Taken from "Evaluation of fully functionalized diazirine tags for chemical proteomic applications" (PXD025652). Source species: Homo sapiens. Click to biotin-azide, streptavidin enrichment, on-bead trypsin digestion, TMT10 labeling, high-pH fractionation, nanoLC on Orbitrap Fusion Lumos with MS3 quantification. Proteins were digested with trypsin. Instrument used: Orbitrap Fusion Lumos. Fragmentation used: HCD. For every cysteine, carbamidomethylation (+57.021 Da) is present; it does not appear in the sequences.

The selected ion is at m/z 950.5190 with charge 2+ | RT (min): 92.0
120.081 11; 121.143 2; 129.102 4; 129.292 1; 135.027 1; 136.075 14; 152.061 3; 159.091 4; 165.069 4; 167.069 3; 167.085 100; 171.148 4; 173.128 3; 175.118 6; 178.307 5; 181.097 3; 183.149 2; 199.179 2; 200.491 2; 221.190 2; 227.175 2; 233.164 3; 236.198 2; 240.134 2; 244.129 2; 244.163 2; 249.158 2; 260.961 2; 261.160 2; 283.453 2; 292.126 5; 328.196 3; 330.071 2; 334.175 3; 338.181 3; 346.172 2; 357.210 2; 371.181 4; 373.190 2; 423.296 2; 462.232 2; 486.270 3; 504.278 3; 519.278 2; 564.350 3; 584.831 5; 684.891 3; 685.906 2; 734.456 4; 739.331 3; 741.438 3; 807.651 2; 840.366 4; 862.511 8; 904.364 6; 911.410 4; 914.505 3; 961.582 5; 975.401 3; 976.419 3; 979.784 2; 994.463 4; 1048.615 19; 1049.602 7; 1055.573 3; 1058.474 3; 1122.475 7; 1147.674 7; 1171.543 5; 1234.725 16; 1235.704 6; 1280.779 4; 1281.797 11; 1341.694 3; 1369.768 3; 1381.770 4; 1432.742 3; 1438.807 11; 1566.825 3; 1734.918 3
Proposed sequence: GLYQGFSVSVQGIIIYR [secure]
Precursor error: -1.0 ppm; Bond coverage: 12 of 16; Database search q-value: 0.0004; Protein: ADP/ATP translocase 3 (SLC25A6, P12236); Observed mass: 1899.023 Da; Order not shown by the fragments: G1-Y3, G12-I13
Matched peaks:
y9 1048.615
y11 1234.725
Y immonium 136.075
F immonium 120.081
y13 1438.807
y7 862.511
y10 1147.674
y1 175.118
int GFS 292.126
y8 961.582
y6 734.456
y12 1381.770
y2 338.181
b14-17 1432.742
y4 564.350
b3 334.175
b4 462.232